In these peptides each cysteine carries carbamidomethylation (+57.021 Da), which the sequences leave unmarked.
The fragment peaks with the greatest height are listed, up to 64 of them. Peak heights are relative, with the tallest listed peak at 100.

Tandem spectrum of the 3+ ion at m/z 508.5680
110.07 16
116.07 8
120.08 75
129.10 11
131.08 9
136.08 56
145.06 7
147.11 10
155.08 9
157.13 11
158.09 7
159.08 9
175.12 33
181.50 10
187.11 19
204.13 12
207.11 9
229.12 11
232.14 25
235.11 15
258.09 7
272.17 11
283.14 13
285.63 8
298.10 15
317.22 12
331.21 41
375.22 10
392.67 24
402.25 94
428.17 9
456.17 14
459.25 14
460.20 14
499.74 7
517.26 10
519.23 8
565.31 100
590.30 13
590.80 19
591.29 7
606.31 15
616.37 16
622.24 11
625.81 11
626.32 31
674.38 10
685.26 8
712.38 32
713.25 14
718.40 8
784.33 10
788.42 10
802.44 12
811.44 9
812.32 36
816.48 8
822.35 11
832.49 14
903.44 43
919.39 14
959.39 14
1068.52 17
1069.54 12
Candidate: GTCHPCVFYAVGR 0.99
Modifications: only the fixed ones
Elemental formula: C66H98N20O18S2
Monoisotopic mass: 1522.6809 Da
Mass error: +0.8 ppm
Backbone bonds with an ion: 9 of 12
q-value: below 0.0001
Precursor neutral mass: 1522.682 Da
Stretches of unproven order: G1-T2, C3-H4, P5-C6
Fragment ions: 175.12 is y1+, 232.14 is y2+, 331.21 is y3+, 402.25 is y4+, 565.31 is y5+, 712.38 is y6+, 811.44 is y7+, 1068.52 is y9+, 159.08 is b2+, 456.17 is b4+, 713.25 is b6+, 812.32 is b7+, 959.39 is b8+, 158.09 is y1-NH3+, 131.08 is a2+, 428.17 is a4+, 784.33 is a7+, 207.11 is int(YA-CO), 235.11 is int(YA), 258.09 is int(PC), 298.10 is int(CH), 110.07 is H immonium, 120.08 is F immonium, 136.08 is Y immonium

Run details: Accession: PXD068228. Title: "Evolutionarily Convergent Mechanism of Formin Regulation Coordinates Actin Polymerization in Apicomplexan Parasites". The sample analysed here came from Toxoplasma gondii ME49. Digest: trypsin. Mass spectrometer used: Orbitrap Eclipse.